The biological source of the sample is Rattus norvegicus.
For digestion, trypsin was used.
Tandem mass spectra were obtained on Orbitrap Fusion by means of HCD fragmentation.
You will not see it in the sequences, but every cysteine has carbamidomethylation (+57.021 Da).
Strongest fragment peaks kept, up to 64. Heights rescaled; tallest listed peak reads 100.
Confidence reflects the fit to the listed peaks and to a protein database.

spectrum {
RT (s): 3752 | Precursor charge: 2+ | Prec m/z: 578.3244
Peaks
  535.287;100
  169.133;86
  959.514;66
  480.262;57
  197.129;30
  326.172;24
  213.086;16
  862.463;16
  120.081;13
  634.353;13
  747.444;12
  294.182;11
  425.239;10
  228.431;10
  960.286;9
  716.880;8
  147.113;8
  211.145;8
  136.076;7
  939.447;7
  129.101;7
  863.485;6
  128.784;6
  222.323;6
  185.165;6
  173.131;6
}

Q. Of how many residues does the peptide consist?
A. Residues: 11.

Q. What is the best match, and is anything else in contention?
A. PVPDLVPGSFK
Conf.: 99%
Other contenders: none found

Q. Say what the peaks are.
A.
147.113  y1
535.287  y5
634.353  y6
747.444  y7
959.514  y9
480.262  y9++
197.129  b2
294.182  b3
862.463  b9
129.101  y1-H2O
169.133  a2
213.086  int PD
326.172  int PDL
425.239  int VPDL
120.081  Imm-F

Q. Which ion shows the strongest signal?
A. m/z 535.287 is labelled y5, which refers to the last 5 residues (PGSFK), charge 1+.

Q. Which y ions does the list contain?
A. y1, y5, y6, y7 and y9.

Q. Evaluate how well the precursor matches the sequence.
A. +0.6 ppm, based on a calculated m/z of 578.3241.

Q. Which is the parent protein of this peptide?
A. Fibrinogen alpha chain (Fga, P06399), residues 229 to 239; it is shared, with other genes numbering 1.